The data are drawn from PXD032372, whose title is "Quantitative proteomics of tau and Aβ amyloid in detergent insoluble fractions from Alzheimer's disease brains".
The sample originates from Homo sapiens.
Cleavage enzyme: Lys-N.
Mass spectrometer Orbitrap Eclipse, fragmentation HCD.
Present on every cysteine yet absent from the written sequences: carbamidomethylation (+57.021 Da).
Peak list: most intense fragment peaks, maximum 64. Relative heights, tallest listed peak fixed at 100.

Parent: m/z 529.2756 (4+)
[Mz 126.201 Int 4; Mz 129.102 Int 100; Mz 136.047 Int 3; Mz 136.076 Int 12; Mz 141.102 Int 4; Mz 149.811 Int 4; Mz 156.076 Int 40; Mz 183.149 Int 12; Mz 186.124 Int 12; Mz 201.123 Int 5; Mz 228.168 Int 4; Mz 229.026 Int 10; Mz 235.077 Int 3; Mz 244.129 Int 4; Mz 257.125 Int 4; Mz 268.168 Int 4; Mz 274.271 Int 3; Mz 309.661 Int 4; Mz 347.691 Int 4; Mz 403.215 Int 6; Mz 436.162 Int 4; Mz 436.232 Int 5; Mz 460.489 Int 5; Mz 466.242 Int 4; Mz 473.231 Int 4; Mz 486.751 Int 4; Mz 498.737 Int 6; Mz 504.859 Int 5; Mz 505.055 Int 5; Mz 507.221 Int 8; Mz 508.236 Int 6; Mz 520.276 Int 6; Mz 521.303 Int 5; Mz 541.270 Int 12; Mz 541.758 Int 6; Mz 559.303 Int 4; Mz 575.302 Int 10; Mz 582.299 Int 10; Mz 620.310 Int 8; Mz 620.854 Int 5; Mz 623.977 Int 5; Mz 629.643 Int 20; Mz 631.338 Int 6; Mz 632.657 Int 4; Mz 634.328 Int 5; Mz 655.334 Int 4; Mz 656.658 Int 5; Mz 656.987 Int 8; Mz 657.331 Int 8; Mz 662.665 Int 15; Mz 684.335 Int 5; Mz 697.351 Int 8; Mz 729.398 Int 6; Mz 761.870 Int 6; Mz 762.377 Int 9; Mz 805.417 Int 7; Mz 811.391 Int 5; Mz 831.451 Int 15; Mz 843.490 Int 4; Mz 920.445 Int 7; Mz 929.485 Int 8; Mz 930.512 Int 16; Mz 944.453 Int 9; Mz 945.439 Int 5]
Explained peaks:
ion	m/z
y1 +H	156.076
y2 +T	257.125
y4 +YS	507.221
y5 +L	620.310
y7 +GK	805.417
y7²⁺	403.215
y8 +D	920.445
y16³⁺	629.643
y17³⁺ +V	662.665
b2 +KV	228.168
b11²⁺	655.334
b16²⁺	929.485
imm Y	136.076
Ranked matches:
#1 KVLYRPDGQHDGKLYSTH (probable)
PTMs: none | Elemental formula: C94H144N28O28 | Intensity explained: 26% | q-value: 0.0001 | Source protein: Contactin-1 (CNTN1, Q12860) | Location: 941-958 | Protein's organism: Homo sapiens